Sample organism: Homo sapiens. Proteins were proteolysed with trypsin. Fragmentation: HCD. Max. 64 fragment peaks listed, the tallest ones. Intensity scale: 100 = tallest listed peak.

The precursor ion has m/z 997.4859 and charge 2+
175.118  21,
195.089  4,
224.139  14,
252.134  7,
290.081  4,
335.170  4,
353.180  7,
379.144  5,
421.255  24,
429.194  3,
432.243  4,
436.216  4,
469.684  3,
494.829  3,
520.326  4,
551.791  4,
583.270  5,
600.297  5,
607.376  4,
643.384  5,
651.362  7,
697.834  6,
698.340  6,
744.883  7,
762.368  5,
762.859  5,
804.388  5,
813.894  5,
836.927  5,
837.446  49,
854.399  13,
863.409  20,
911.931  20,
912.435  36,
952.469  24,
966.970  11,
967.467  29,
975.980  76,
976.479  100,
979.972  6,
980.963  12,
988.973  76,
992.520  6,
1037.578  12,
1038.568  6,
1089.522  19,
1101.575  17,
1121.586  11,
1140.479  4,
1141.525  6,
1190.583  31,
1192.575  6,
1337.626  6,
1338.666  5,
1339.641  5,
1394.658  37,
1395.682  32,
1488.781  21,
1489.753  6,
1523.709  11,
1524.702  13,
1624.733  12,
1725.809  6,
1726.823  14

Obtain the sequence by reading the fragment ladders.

The precursor ion at m/z 997.4859 carries charge 2+, so its neutral mass is 1992.957 Da.

y ladder, read from the C-terminal end, beginning with water plus a proton (19.018):
y1 175.118: +156.100 = R
y3 421.255: +246.137 = possibly F + V (order not shown)
y4 520.326: +99.071 = V
y5 651.362: +131.036 = M
y6 837.446: +186.084 = W
y7 952.469: +115.023 = D
y8 1089.522: +137.053 = H
y9 1190.583: +101.061 = T
y11 1394.658: +204.075 = possibly F + G, or G + M(+15.99) (order not shown)
y12 1523.709: +129.051 = E
y14 1725.809: +202.100 = a gap consistent with T + T
Interval from the last y ion to the full peptide (MH+): 268.16 = a gap (residues unknown)

b ions read from the N-terminal end; the starting point is a proton (1.007):
b? 600.297: +599.290 = a gap (residues unknown)
b? 804.388: +204.091 = possibly F + G (order not shown)

So far the sequence reads {268.16}{202.100}E{204.091}THDWMV{246.137}R, with masses in place of the unread parts.

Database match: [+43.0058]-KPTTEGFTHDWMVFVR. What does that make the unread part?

[+43.0058]-KP accounts for the 268.16 gap (calc. 268.154).
TT accounts for the 202.100 gap (calc. 202.095).
GF accounts for the 204.091 gap (calc. 204.090).
FV accounts for the 246.137 gap (calc. 246.137).
The whole peptide comes to 1992.952 Da, against 1992.957 measured.

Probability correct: 99%
Fragment ions:
175.118	y(1)
421.255	y(3)
520.326	y(4)
651.362	y(5)
837.446	y(6)
952.469	y(7)
1089.522	y(8)
1190.583	y(9)
1337.626	y(10)
1394.658	y(11)
697.834	y(11)++
1523.709	y(12)
762.368	y(12)++
1624.733	y(13)
1725.809	y(14)
863.409	y(14)++
911.931	y(15)++
600.297	b(5)
804.388	b(7)
854.399	y(14)-H2O++
252.134	b(2)-NH3
353.180	b(3)-NH3
583.270	b(5)-NH3
1140.479	b(10)-NH3
988.973	precursor-NH3++
429.194	internal-PTTE
698.340	y(11)++ isotope
912.435	y(15)++ isotope
1524.702	y(12) isotope